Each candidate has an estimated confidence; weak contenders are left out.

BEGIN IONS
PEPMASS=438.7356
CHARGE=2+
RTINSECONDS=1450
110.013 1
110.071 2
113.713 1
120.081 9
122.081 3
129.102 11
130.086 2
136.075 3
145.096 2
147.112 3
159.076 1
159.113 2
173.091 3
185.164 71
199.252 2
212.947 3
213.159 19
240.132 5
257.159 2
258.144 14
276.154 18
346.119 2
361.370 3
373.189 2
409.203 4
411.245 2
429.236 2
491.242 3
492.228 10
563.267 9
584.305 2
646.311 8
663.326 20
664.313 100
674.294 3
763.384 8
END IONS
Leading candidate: LVTATDQ[Deamidated]K, 99%
Theoretical neutral mass: 875.4600 Da
Mass error: -3.8 ppm
Matched intensity: 77%
Source protein: Inositol monophosphatase 1 (IMPA1, P29218)
Taxon: Homo sapiens
Precursor neutral mass: 875.457 Da
Order taken from the database: T5-D6
Assigned peaks:
- y1, 147.112
- y2, 276.154
- y4, 492.228
- y5, 563.267
- y6, 664.313
- y7, 763.384
- b2, 213.159
- y1-18, 129.102
- y1-17, 130.086
- y2-18, 258.144
- y7-18(2+), 373.189
- a2, 185.164
- int. TA-28, 145.096
- int. TA, 173.091

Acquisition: Species sampled: Homo sapiens. MS2 fragmentation method: HCD.